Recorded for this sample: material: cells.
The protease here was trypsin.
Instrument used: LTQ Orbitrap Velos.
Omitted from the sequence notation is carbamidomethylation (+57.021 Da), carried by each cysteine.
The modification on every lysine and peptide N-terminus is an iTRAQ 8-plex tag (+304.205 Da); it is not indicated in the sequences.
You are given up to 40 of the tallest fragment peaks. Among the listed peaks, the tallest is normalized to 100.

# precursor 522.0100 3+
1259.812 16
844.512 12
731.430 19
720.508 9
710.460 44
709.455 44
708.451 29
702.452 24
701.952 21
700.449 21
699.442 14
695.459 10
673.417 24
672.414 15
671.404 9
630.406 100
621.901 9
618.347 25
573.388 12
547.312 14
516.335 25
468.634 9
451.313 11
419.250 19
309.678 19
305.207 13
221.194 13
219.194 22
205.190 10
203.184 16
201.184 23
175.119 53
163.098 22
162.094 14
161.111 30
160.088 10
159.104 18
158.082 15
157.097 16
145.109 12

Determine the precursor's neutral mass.
Taking the proton mass 1.00728 off the m/z and then multiplying by 3 gives 1563.008 Da.

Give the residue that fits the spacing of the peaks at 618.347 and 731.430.
Gap: 113.083 | Match: leucine or isoleucine (L/I) | Residue mass: 113.084

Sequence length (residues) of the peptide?
8 residues long.

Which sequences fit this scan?
NQALLIKR, very strong, 99%

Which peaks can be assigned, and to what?
175.119 = y1; 419.250 = b1; 516.335 = precursor-NH3^3; 547.312 = b2; 573.388 = y7^2; 618.347 = b3; 695.459 = b7^2; 720.508 = y3; 731.430 = b4; 844.512 = b5

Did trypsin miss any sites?
No cut occurred after K7, so the count is 1.

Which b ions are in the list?
b1, b2, b3, b4, b5 and b7.

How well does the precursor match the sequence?
Compared with the calculated m/z (522.0100), the error amounts to 0.0 ppm.

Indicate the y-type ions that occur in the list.
y1, y3 and y7.